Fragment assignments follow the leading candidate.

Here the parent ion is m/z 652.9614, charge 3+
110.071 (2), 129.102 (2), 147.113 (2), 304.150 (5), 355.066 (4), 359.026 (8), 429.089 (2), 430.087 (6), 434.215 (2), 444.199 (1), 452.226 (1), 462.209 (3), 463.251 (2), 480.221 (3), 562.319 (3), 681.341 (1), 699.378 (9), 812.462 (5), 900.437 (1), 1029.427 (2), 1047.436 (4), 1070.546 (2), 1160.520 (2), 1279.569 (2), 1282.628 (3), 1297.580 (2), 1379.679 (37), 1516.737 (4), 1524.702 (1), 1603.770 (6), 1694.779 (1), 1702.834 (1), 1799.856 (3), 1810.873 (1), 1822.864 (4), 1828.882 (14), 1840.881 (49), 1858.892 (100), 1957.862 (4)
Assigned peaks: y1 at 147.113; y4 at 463.251; y5 at 562.319; y6 at 699.378; y7 at 812.462; y9 at 1070.546; y11 at 1282.628; y12 at 1379.679; y13 at 1516.737; y14 at 1603.770; y15 at 1702.834; y1-H2O at 129.102; b5-H3PO4 at 480.221; b10-H3PO4 at 1047.436; b11-H3PO4 at 1160.520; b12-H3PO4 at 1297.580; b14-H3PO4 at 1524.702; int. HVQS at 452.226; Imm-H at 110.071
Top candidate: S[Phospho]SVSHPPDEEIHVQSTK
ID confidence: 60%
Other possibilities: SS[Phospho]VSHPPDEEIHVQSTK [30%]; SSVS[Phospho]HPPDEEIHVQSTK [5%]
Taxon: Exaiptasia diaphana

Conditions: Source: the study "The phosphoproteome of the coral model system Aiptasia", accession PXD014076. The sample comes from Exaiptasia diaphana. Sample details: material: whole anemones; extract: TiO2 phosphopeptide enrichment after high pH fractionation. Proteins were proteolysed with trypsin. Fragments with a clear isotope pattern were recalculated as singly charged ions.